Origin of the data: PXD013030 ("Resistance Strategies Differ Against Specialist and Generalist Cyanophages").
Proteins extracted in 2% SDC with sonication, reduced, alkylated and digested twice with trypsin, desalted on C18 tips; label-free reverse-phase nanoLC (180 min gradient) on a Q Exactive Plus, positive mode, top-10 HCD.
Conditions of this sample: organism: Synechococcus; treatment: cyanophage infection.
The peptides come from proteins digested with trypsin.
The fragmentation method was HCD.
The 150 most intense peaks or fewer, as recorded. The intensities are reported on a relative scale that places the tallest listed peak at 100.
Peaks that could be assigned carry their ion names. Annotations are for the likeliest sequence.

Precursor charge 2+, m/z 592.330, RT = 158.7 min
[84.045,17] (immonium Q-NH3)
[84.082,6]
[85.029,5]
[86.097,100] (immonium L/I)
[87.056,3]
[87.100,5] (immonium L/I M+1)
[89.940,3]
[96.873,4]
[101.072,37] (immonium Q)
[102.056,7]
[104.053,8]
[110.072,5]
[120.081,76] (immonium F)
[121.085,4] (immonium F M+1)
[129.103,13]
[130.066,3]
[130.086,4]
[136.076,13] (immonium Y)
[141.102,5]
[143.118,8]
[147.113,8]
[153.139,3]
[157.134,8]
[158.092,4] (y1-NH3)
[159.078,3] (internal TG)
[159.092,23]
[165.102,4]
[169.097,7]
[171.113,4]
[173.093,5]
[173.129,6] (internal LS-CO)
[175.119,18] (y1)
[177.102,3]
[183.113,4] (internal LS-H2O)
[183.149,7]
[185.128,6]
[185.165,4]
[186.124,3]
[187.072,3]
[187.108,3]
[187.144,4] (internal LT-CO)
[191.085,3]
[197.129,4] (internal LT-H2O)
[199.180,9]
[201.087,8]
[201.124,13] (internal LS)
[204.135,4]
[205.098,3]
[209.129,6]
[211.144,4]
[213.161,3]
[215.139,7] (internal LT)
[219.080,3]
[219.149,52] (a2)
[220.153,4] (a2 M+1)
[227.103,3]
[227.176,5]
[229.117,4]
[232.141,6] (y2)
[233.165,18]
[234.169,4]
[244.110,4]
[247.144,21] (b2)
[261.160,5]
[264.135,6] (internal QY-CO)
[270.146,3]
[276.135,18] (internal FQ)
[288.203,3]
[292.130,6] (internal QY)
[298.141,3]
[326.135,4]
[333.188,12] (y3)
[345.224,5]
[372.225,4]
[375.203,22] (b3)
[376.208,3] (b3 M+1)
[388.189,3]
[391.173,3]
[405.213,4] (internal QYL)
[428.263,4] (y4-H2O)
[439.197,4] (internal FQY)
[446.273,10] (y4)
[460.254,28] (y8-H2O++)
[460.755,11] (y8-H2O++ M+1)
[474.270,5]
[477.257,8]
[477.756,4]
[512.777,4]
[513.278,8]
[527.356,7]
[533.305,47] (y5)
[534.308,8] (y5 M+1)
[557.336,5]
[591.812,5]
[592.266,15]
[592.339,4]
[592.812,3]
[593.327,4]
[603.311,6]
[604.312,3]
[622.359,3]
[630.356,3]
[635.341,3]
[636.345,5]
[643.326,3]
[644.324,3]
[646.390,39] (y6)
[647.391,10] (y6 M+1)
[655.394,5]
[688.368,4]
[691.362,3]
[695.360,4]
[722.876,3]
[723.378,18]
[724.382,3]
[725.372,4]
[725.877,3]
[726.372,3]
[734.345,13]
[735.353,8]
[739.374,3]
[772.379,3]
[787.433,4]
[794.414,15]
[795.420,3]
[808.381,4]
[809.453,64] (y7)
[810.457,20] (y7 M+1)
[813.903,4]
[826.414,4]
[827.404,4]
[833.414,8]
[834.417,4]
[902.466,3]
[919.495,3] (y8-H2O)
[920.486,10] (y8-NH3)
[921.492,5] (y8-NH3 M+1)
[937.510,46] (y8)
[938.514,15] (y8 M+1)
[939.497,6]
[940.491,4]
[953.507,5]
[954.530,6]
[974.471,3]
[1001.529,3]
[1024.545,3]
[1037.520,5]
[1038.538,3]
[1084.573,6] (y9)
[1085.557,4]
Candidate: VFQYLSLTGR - 99%
Molecular formula: C55H86N14O15
Bonds covered: 9 of 9
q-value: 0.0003
Measured neutral mass: 1182.645 Da